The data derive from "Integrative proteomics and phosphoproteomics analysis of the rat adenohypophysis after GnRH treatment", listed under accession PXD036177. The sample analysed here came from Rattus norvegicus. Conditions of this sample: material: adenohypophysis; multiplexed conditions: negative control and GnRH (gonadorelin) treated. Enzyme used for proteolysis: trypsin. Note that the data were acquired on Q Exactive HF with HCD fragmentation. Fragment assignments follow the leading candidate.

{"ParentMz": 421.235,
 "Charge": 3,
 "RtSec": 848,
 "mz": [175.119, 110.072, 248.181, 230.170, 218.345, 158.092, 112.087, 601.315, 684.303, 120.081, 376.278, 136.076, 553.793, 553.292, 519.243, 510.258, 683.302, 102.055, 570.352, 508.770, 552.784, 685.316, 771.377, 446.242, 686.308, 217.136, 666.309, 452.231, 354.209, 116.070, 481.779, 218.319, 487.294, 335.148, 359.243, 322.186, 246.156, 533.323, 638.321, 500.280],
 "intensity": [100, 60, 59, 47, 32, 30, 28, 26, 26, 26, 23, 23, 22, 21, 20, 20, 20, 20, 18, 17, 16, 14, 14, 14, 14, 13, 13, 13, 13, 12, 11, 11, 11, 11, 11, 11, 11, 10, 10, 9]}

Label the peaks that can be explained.
- y1 +R, 175.119
- y2 +A, 246.156
- y3 +L, 359.243
- y4 +Q, 487.294
- b5 2+, 452.231
- b6 2+ +L, 508.770
- y1-NH3, 158.092
- b2-NH3, 500.280
- immonium E, 102.055
- immonium R-NH3, 112.087
- cleaved tag, 230.170

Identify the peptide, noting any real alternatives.
(tmt)-MREEQLAR (prob. 99%)

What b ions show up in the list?
b5 and b6.

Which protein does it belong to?
MAP7 domain-containing protein 1 (Map7d1, A0A8I5ZM56), residues 640 to 647.

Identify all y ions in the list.
y1, y2, y3 and y4.

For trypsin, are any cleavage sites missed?
1, namely after R2.